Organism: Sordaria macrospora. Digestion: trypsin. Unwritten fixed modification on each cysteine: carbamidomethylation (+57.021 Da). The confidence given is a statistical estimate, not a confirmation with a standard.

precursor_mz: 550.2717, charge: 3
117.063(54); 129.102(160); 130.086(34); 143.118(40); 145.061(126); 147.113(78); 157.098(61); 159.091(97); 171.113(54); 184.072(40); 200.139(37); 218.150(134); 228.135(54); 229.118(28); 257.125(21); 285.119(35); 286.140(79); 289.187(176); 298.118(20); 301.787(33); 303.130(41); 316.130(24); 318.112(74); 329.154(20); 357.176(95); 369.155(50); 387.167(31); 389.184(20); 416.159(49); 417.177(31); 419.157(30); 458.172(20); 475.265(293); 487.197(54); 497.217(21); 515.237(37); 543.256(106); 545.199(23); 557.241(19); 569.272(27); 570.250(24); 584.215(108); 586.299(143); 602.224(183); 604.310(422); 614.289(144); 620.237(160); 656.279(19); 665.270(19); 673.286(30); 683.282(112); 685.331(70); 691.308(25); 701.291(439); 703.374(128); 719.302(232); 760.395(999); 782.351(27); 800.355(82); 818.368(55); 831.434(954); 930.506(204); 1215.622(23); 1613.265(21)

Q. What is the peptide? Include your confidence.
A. GSGTMADVVAGVEWAAK [0.99]

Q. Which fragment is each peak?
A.
y7 760.395
y8 831.434
b8-H2O 701.291
y5 604.310
y4 475.265
b8 719.302
y9 930.506
b7-H2O 602.224
y3 289.187
b7 620.237
y1-H2O 129.102
y5-H2O 586.299
y2 218.150
y6 703.374
b2 145.061
Imm-W 159.091
int AGVE 357.176
b9-H2O 800.355
int ADV 286.140
y1 147.113
int MAD 318.112
int GV 157.098
b9 818.368
b6-H2O 487.197
int VAG 228.135
int VA 171.113
int EWA-H2O 369.155
b5-H2O 416.159
b4 303.130
b3-H2O 184.072
int VA-CO 143.118
y2-H2O 200.139
b4-H2O 285.119
y1-NH3 130.086
int EWA 387.167
int MADV 417.177
int TMAD 419.157
int VE 229.118
a8 691.308
int EW 316.130
int EW-H2O 298.118